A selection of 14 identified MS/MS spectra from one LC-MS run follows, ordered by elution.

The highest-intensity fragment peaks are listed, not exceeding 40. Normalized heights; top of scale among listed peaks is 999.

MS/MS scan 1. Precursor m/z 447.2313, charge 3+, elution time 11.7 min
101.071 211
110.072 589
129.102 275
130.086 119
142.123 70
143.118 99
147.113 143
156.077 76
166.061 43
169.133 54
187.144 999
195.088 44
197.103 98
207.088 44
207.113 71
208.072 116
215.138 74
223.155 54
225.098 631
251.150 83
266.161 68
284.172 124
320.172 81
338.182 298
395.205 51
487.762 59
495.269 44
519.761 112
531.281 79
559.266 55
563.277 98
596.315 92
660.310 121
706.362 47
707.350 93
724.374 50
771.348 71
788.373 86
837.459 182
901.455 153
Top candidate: TLSHLQTM[+15.9949]QHK
Confidence in the match: almost certain, 99%
Competing matches: none
Precursor error: +0.5 ppm
Peak identities:
101.071 211 Q immonium
110.072 589 H immonium
129.102 275 y1-H2O
130.086 119 y1-NH3
142.123 70 unassigned
143.118 99 unassigned
147.113 143 y1
156.077 76 unassigned
166.061 43 unassigned
169.133 54 unassigned
187.144 999 a2
195.088 44 unassigned
197.103 98 internal-SH-CO
207.088 44 internal-SH-H2O
207.113 71 unassigned
208.072 116 unassigned
215.138 74 b2
223.155 54 internal-HL-CO
225.098 631 internal-SH
251.150 83 internal-HL
266.161 68 y2-H2O
284.172 124 y2
320.172 81 internal-LSH-H2O
338.182 298 internal-LSH
395.205 51 y3-NH3
487.762 59 y8-CH4SO^2
495.269 44 y4-CH4SO
519.761 112 y8^2
531.281 79 y9-CH4SO^2
559.266 55 y4
563.277 98 y9^2
596.315 92 y5-CH4SO
660.310 121 y5
706.362 47 unassigned
707.350 93 unassigned
724.374 50 y6-CH4SO
771.348 71 y6-NH3
788.373 86 y6
837.459 182 y7-CH4SO
901.455 153 y7

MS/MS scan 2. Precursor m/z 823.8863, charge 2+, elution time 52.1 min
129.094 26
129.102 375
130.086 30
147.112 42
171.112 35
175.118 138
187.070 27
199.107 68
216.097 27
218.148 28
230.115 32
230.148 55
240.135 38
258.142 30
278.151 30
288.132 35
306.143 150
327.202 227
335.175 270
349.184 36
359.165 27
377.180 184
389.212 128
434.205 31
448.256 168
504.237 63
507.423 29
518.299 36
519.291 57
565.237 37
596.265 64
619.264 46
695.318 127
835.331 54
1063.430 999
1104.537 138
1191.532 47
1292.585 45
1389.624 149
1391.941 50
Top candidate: SGLPTKPMTDDDVDR
Confidence in the match: almost certain, 99%
Competing matches: none
Precursor error: -2.2 ppm; Protein: Coatomer subunit beta (MEDL_36362, A0A8S3SQH0); Taxon: Mytilus edulis
Peak identities:
129.094 26 unassigned
129.102 375 unassigned
130.086 30 unassigned
147.112 42 unassigned
171.112 35 internal-GL
175.118 138 y1
187.070 27 unassigned
199.107 68 internal-PT
216.097 27 unassigned
218.148 28 unassigned
230.115 32 unassigned
230.148 55 a3
240.135 38 b3-H2O
258.142 30 b3
278.151 30 unassigned
288.132 35 unassigned
306.143 150 unassigned
327.202 227 internal-PTK
335.175 270 unassigned
349.184 36 unassigned
359.165 27 unassigned
377.180 184 unassigned
389.212 128 y3
434.205 31 unassigned
448.256 168 unassigned
504.237 63 y4
507.423 29 unassigned
518.299 36 unassigned
519.291 57 unassigned
565.237 37 unassigned
596.265 64 y10^2
619.264 46 y5
695.318 127 y12^2
835.331 54 y7
1063.430 999 y9
1104.537 138 unassigned
1191.532 47 y10
1292.585 45 unassigned
1389.624 149 y12
1391.941 50 unassigned

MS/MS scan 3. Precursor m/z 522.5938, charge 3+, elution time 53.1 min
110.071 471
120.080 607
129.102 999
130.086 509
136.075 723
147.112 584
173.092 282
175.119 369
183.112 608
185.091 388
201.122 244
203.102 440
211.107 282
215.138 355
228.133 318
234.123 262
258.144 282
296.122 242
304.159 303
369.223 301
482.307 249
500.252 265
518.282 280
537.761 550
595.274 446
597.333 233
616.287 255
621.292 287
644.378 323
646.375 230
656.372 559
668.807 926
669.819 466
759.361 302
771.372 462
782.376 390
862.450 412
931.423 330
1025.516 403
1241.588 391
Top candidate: INPSEYSEKELEK
Confidence in the match: almost certain, 99%
Competing matches: none
Precursor error: -1.6 ppm
Peak identities:
110.071 471 unassigned
120.080 607 unassigned
129.102 999 y1-H2O
130.086 509 y1-NH3
136.075 723 Y immonium
147.112 584 y1
173.092 282 unassigned
175.119 369 unassigned
183.112 608 unassigned
185.091 388 unassigned
201.122 244 unassigned
203.102 440 unassigned
211.107 282 b2-NH3
215.138 355 unassigned
228.133 318 b2
234.123 262 unassigned
258.144 282 y2-H2O
296.122 242 unassigned
304.159 303 unassigned
369.223 301 unassigned
482.307 249 unassigned
500.252 265 unassigned
518.282 280 y4
537.761 550 unassigned
595.274 446 unassigned
597.333 233 unassigned
616.287 255 unassigned
621.292 287 y10^2
644.378 323 unassigned
646.375 230 y5
656.372 559 unassigned
668.807 926 unassigned
669.819 466 y11^2
759.361 302 unassigned
771.372 462 unassigned
782.376 390 unassigned
862.450 412 y7
931.423 330 unassigned
1025.516 403 y8
1241.588 391 y10

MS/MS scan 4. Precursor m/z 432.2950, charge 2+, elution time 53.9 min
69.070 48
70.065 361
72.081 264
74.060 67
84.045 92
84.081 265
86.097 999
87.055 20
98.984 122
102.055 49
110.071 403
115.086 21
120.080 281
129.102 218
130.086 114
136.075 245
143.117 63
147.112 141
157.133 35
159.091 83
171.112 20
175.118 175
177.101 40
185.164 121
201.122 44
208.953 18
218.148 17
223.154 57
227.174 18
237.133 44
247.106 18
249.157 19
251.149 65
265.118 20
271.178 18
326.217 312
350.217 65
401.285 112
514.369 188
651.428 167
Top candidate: IVHLLLR
Confidence in the match: highly likely, 90%
Competing matches: none
Precursor error: +0.2 ppm
Peak identities:
69.070 48 unassigned
70.065 361 unassigned
72.081 264 V immonium
74.060 67 unassigned
84.045 92 unassigned
84.081 265 unassigned
86.097 999 L/I immonium
87.055 20 unassigned
98.984 122 unassigned
102.055 49 unassigned
110.071 403 H immonium
115.086 21 unassigned
120.080 281 unassigned
129.102 218 unassigned
130.086 114 unassigned
136.075 245 unassigned
143.117 63 unassigned
147.112 141 unassigned
157.133 35 unassigned
159.091 83 unassigned
171.112 20 unassigned
175.118 175 y1
177.101 40 unassigned
185.164 121 a2
201.122 44 unassigned
208.953 18 unassigned
218.148 17 unassigned
223.154 57 internal-HL-CO
227.174 18 internal-LL
237.133 44 internal-VH
247.106 18 unassigned
249.157 19 unassigned
251.149 65 internal-HL
265.118 20 unassigned
271.178 18 y2-NH3
326.217 312 y5^2
350.217 65 b3
401.285 112 y3
514.369 188 y4
651.428 167 y5

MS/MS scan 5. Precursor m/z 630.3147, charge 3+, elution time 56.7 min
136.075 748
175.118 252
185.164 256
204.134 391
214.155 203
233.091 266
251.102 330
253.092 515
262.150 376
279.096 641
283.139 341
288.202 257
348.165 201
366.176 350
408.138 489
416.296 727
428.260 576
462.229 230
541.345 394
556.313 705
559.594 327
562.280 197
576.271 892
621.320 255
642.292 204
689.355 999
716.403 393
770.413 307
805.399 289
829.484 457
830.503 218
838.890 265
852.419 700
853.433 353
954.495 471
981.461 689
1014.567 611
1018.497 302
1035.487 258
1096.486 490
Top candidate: VLHDLFETEDKDKDGK
Confidence in the match: highly likely, 90%
Competing matches: none
Precursor error: +0.4 ppm; Protein: peptidylprolyl isomerase (MEDL_39664, A0A8S3T477); Taxon: Mytilus edulis
Peak identities:
136.075 748 unassigned
175.118 252 unassigned
185.164 256 a2
204.134 391 y2
214.155 203 unassigned
233.091 266 unassigned
251.102 330 unassigned
253.092 515 unassigned
262.150 376 unassigned
279.096 641 unassigned
283.139 341 unassigned
288.202 257 unassigned
348.165 201 unassigned
366.176 350 unassigned
408.138 489 unassigned
416.296 727 unassigned
428.260 576 unassigned
462.229 230 unassigned
541.345 394 unassigned
556.313 705 unassigned
559.594 327 y14^3
562.280 197 y5
576.271 892 unassigned
621.320 255 unassigned
642.292 204 unassigned
689.355 999 unassigned
716.403 393 unassigned
770.413 307 unassigned
805.399 289 y7
829.484 457 unassigned
830.503 218 unassigned
838.890 265 y14^2
852.419 700 unassigned
853.433 353 unassigned
954.495 471 unassigned
981.461 689 unassigned
1014.567 611 unassigned
1018.497 302 unassigned
1035.487 258 y9
1096.486 490 unassigned
Probable co-eluting peptide: YDEYLNAESR/2 at m/z 630.28, with y1 175.118, y2 262.150, b2 279.096, b3 408.138, y4 462.229, y5 576.271, y6 689.355, y7 852.419, y8 981.461, y9 1096.486

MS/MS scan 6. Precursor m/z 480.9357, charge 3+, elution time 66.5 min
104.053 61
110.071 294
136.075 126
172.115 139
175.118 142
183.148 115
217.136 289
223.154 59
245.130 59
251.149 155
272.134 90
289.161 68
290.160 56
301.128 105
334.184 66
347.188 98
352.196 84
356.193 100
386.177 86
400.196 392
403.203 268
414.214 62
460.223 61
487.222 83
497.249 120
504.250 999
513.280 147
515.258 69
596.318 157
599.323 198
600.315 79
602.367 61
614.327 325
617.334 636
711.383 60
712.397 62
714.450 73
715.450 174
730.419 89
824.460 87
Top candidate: VYHLTPLLTNNR
Confidence in the match: almost certain, 99%
Competing matches: none
Precursor error: -2.2 ppm; Protein: ARRB (MEDL_37092, A0A8S3SZS6); Taxon: Mytilus edulis
Peak identities:
104.053 61 unassigned
110.071 294 H immonium
136.075 126 Y immonium
172.115 139 unassigned
175.118 142 y1
183.148 115 unassigned
217.136 289 unassigned
223.154 59 internal-HL-CO
245.130 59 b2-H2O
251.149 155 internal-HL
272.134 90 y2-NH3
289.161 68 y2
290.160 56 unassigned
301.128 105 internal-YH
334.184 66 internal-HLT-H2O
347.188 98 b6-H2O^2
352.196 84 internal-HLT
356.193 100 b6^2
386.177 86 y3-NH3
400.196 392 b3
403.203 268 y3
414.214 62 internal-YHL
460.223 61 unassigned
487.222 83 y4-NH3
497.249 120 unassigned
504.250 999 y4
513.280 147 b4
515.258 69 internal-YHLT
596.318 157 b5-H2O
599.323 198 y5-H2O
600.315 79 unassigned
602.367 61 unassigned
614.327 325 b5
617.334 636 y5
711.383 60 b6
712.397 62 unassigned
714.450 73 unassigned
715.450 174 unassigned
730.419 89 y6
824.460 87 b7

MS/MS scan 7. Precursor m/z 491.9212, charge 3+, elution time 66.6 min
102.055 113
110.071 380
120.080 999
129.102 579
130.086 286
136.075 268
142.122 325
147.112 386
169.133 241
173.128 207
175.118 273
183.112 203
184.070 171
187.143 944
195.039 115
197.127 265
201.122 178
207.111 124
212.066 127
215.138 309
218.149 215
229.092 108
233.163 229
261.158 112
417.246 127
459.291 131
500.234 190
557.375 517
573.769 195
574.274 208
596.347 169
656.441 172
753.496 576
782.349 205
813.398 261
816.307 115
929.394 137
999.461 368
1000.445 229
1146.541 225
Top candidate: ITIFGEGC[+57.0215]HGALAK
Confidence in the match: almost certain, 99%
Competing matches: none
Precursor error: -1.9 ppm
Peak identities:
102.055 113 E immonium
110.071 380 H immonium
120.080 999 F immonium
129.102 579 y1-H2O
130.086 286 y1-NH3
136.075 268 unassigned
142.122 325 unassigned
147.112 386 y1
169.133 241 unassigned
173.128 207 unassigned
175.118 273 unassigned
183.112 203 unassigned
184.070 171 unassigned
187.143 944 a2
195.039 115 unassigned
197.127 265 b2-H2O
201.122 178 y2-NH3
207.111 124 unassigned
212.066 127 unassigned
215.138 309 b2
218.149 215 y2
229.092 108 unassigned
233.163 229 internal-IF-CO
261.158 112 internal-IF
417.246 127 unassigned
459.291 131 y5
500.234 190 y10^2
557.375 517 unassigned
573.769 195 y11^2
574.274 208 y11^2 iso1
596.347 169 y6
656.441 172 unassigned
753.496 576 unassigned
782.349 205 unassigned
813.398 261 y8
816.307 115 unassigned
929.394 137 unassigned
999.461 368 y10
1000.445 229 unassigned
1146.541 225 unassigned

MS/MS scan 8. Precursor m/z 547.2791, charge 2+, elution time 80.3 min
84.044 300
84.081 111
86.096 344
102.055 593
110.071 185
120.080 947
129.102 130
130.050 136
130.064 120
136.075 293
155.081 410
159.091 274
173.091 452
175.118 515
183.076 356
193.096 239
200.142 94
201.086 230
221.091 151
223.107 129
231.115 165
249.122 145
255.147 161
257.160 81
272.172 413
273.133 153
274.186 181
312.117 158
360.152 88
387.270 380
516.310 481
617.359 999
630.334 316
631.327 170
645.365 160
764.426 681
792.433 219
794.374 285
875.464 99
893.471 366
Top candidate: EAEFTELVR
Confidence in the match: almost certain, 99%
Competing matches: none
Precursor error: -1.4 ppm
Peak identities:
84.044 300 E-H2O immonium
84.081 111 unassigned
86.096 344 L/I immonium
102.055 593 a1
110.071 185 unassigned
120.080 947 F immonium
129.102 130 unassigned
130.050 136 unassigned
130.064 120 unassigned
136.075 293 unassigned
155.081 410 unassigned
159.091 274 unassigned
173.091 452 a2
175.118 515 y1
183.076 356 b2-H2O
193.096 239 unassigned
200.142 94 unassigned
201.086 230 b2
221.091 151 unassigned
223.107 129 unassigned
231.115 165 unassigned
249.122 145 internal-FT
255.147 161 unassigned
257.160 81 y2-NH3
272.172 413 unassigned
273.133 153 unassigned
274.186 181 y2
312.117 158 b3-H2O
360.152 88 unassigned
387.270 380 y3
516.310 481 y4
617.359 999 y5
630.334 316 unassigned
631.327 170 unassigned
645.365 160 unassigned
764.426 681 y6
792.433 219 unassigned
794.374 285 unassigned
875.464 99 y7-H2O
893.471 366 y7

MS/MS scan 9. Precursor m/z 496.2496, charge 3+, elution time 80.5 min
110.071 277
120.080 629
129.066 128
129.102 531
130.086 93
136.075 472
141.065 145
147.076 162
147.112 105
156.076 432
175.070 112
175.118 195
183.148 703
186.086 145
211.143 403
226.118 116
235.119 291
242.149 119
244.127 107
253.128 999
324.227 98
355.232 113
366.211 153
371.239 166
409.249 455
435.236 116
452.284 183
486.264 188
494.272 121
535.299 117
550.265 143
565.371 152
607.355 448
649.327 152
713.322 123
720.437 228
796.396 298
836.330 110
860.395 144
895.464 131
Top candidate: ANVDKVFYDLM[+15.9949]R
Confidence in the match: almost certain, 99%
Competing matches: none
Precursor error: -1.1 ppm; Protein: RALA (MEDL_5912, A0A8S3Q2M6); Taxon: Mytilus edulis
Peak identities:
110.071 277 unassigned
120.080 629 F immonium
129.066 128 unassigned
129.102 531 unassigned
130.086 93 unassigned
136.075 472 Y immonium
141.065 145 unassigned
147.076 162 unassigned
147.112 105 unassigned
156.076 432 unassigned
175.070 112 unassigned
175.118 195 y1
183.148 703 unassigned
186.086 145 b2
211.143 403 unassigned
226.118 116 unassigned
235.119 291 unassigned
242.149 119 unassigned
244.127 107 unassigned
253.128 999 unassigned
324.227 98 unassigned
355.232 113 unassigned
366.211 153 unassigned
371.239 166 y3-CH4SO
409.249 455 unassigned
435.236 116 y3
452.284 183 unassigned
486.264 188 y4-CH4SO
494.272 121 unassigned
535.299 117 unassigned
550.265 143 y4
565.371 152 unassigned
607.355 448 unassigned
649.327 152 y5-CH4SO
713.322 123 y5
720.437 228 unassigned
796.396 298 y6-CH4SO
836.330 110 unassigned
860.395 144 y6
895.464 131 y7-CH4SO

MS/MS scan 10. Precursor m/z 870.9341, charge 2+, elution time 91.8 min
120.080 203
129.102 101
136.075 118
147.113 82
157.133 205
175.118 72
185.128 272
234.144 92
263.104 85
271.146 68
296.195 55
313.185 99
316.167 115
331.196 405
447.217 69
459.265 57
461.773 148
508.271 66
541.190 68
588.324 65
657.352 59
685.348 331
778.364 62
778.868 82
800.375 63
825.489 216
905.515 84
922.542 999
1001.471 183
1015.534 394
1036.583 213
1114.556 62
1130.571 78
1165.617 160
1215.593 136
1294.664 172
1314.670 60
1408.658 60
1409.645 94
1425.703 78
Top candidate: ALMMEENPPLNVVQR
Confidence in the match: highly likely, 90%
Competing matches: none
Precursor error: -9.3 ppm; Protein: Ras GTPase-activating-like protein IQGAP1,Ras GTPase-activating-like protein IQGAP3,Ras GTPase-activating-like protein IQGAP2 (MEDL_30399, A0A8S3S8P5); Taxon: Mytilus edulis
Peak identities:
120.080 203 unassigned
129.102 101 unassigned
136.075 118 unassigned
147.113 82 unassigned
157.133 205 a2
175.118 72 y1
185.128 272 b2
234.144 92 unassigned
263.104 85 unassigned
271.146 68 unassigned
296.195 55 unassigned
313.185 99 internal-NVV
316.167 115 b3
331.196 405 unassigned
447.217 69 unassigned
459.265 57 unassigned
461.773 148 y8^2
508.271 66 unassigned
541.190 68 unassigned
588.324 65 unassigned
657.352 59 unassigned
685.348 331 unassigned
778.364 62 unassigned
778.868 82 y13^2
800.375 63 unassigned
825.489 216 y7
905.515 84 y8-NH3
922.542 999 y8
1001.471 183 unassigned
1015.534 394 unassigned
1036.583 213 y9
1114.556 62 unassigned
1130.571 78 unassigned
1165.617 160 y10
1215.593 136 unassigned
1294.664 172 y11
1314.670 60 unassigned
1408.658 60 unassigned
1409.645 94 unassigned
1425.703 78 y12

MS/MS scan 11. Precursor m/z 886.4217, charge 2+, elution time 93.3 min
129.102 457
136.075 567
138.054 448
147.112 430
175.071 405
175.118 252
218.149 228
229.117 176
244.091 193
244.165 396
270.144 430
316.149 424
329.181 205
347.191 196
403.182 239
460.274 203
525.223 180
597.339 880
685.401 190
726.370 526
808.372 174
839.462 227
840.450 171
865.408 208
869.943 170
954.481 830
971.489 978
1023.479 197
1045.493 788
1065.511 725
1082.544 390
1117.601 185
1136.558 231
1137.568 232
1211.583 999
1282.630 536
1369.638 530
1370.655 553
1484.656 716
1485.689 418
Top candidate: SSLDSAEQDIEHLEAK
Confidence in the match: almost certain, 99%
Competing matches: none
Precursor error: +0.9 ppm; Protein: ACAP (MEDL_66527, A0A8S3VE95); Taxon: Mytilus edulis
Peak identities:
129.102 457 y1-H2O
136.075 567 unassigned
138.054 448 unassigned
147.112 430 y1
175.071 405 b2
175.118 252 unassigned
218.149 228 y2
229.117 176 internal-LD
244.091 193 internal-QD
244.165 396 unassigned
270.144 430 b3-H2O
316.149 424 internal-SLD
329.181 205 y3-H2O
347.191 196 y3
403.182 239 b4
460.274 203 y4
525.223 180 unassigned
597.339 880 y5
685.401 190 unassigned
726.370 526 y6
808.372 174 unassigned
839.462 227 y7
840.450 171 unassigned
865.408 208 unassigned
869.943 170 unassigned
954.481 830 y8
971.489 978 unassigned
1023.479 197 unassigned
1045.493 788 unassigned
1065.511 725 y9-NH3
1082.544 390 y9
1117.601 185 unassigned
1136.558 231 unassigned
1137.568 232 unassigned
1211.583 999 y10
1282.630 536 y11
1369.638 530 y12
1370.655 553 unassigned
1484.656 716 unassigned
1485.689 418 unassigned

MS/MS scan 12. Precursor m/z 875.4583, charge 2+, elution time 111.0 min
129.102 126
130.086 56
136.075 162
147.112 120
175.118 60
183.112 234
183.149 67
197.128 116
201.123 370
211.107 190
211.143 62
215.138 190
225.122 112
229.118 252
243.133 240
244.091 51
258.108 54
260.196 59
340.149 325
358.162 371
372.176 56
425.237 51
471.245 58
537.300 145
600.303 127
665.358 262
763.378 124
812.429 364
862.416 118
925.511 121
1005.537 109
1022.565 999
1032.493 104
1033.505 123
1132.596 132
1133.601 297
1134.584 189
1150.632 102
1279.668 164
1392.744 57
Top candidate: EVELEQPIFGANYIK
Confidence in the match: almost certain, 99%
Competing matches: none
Precursor error: +2.0 ppm; Protein: WBP2 (MEDL_48606, A0A8S3U5Z3); Taxon: Mytilus edulis
Peak identities:
129.102 126 y1-H2O
130.086 56 y1-NH3
136.075 162 Y immonium
147.112 120 y1
175.118 60 unassigned
183.112 234 unassigned
183.149 67 internal-PI-CO
197.128 116 unassigned
201.123 370 a2
211.107 190 b2-H2O
211.143 62 internal-PI
215.138 190 internal-EL-CO
225.122 112 internal-EL-H2O
229.118 252 b2
243.133 240 internal-EL
244.091 51 unassigned
258.108 54 internal-EQ
260.196 59 y2
340.149 325 b3-H2O
358.162 371 b3
372.176 56 internal-ELE
425.237 51 unassigned
471.245 58 b4
537.300 145 y4
600.303 127 unassigned
665.358 262 y6
763.378 124 unassigned
812.429 364 y7
862.416 118 unassigned
925.511 121 y8
1005.537 109 y9-NH3
1022.565 999 y9
1032.493 104 unassigned
1033.505 123 unassigned
1132.596 132 unassigned
1133.601 297 y10-NH3
1134.584 189 unassigned
1150.632 102 y10
1279.668 164 y11
1392.744 57 y12

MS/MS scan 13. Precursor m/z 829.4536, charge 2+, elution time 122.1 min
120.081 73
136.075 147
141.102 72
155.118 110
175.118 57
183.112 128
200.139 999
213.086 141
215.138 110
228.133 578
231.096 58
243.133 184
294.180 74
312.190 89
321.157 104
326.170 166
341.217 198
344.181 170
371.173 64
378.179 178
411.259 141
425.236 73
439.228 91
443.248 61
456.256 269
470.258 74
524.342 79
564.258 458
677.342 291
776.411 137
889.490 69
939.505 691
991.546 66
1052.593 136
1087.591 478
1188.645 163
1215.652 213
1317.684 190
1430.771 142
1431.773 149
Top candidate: ETLVYIPC[+57.0215]IIPPSR
Confidence in the match: almost certain, 99%
Competing matches: none
Precursor error: +1.0 ppm
Peak identities:
120.081 73 unassigned
136.075 147 Y immonium
141.102 72 unassigned
155.118 110 unassigned
175.118 57 y1
183.112 128 unassigned
200.139 999 unassigned
213.086 141 b2-H2O
215.138 110 unassigned
228.133 578 unassigned
231.096 58 b2
243.133 184 unassigned
294.180 74 unassigned
312.190 89 unassigned
321.157 104 unassigned
326.170 166 b3-H2O
341.217 198 unassigned
344.181 170 b3
371.173 64 internal-IPC[+57.0215]
378.179 178 unassigned
411.259 141 unassigned
425.236 73 b4-H2O
439.228 91 y4-NH3
443.248 61 b4
456.256 269 y4
470.258 74 y8^2
524.342 79 unassigned
564.258 458 unassigned
677.342 291 unassigned
776.411 137 unassigned
889.490 69 unassigned
939.505 691 y8
991.546 66 unassigned
1052.593 136 y9
1087.591 478 unassigned
1188.645 163 unassigned
1215.652 213 y10
1317.684 190 unassigned
1430.771 142 unassigned
1431.773 149 unassigned

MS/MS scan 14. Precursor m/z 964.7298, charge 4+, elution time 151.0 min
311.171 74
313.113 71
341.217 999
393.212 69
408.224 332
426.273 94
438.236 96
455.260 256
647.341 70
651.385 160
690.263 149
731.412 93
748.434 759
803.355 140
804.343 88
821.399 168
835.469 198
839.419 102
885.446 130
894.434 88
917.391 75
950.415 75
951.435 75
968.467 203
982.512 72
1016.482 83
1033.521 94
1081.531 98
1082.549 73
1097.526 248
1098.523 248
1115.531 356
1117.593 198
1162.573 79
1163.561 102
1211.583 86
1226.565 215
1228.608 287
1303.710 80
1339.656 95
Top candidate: LVVNPDNSFEIFVDNTLVNEGSLLEDM[+15.9949]SPPVNPPK
Confidence in the match: highly likely, 90%
Competing matches: none
Precursor error: -0.6 ppm; Protein: CANX (MEDL_52461, A0A8S3U3S3); Taxon: Mytilus edulis
Peak identities:
311.171 74 internal-VNP
313.113 71 unassigned
341.217 999 y3
393.212 69 unassigned
408.224 332 internal-PPVN
426.273 94 b4
438.236 96 y4-NH3
455.260 256 y4
647.341 70 unassigned
651.385 160 y6
690.263 149 unassigned
731.412 93 y7-NH3
748.434 759 y7
803.355 140 unassigned
804.343 88 unassigned
821.399 168 b8-H2O
835.469 198 y8
839.419 102 b8
885.446 130 unassigned
894.434 88 unassigned
917.391 75 unassigned
950.415 75 unassigned
951.435 75 unassigned
968.467 203 b9-H2O
982.512 72 y9
1016.482 83 unassigned
1033.521 94 unassigned
1081.531 98 unassigned
1082.549 73 unassigned
1097.526 248 y10
1098.523 248 b10-NH3
1115.531 356 b10
1117.593 198 unassigned
1162.573 79 y11-CH4SO
1163.561 102 unassigned
1211.583 86 b11-NH3
1226.565 215 y11
1228.608 287 b11
1303.710 80 unassigned
1339.656 95 y12

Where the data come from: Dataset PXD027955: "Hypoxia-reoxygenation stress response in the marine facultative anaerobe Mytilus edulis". Material from Mytilus edulis was analysed. The sample: material: digestive gland mitochondria; extract: phosphoprotein enrichment; treatment: hypoxia-reoxygenation (10 min anoxia, 15 min reoxygenation). Digestion was done with trypsin. These spectra were measured on Q Exactive.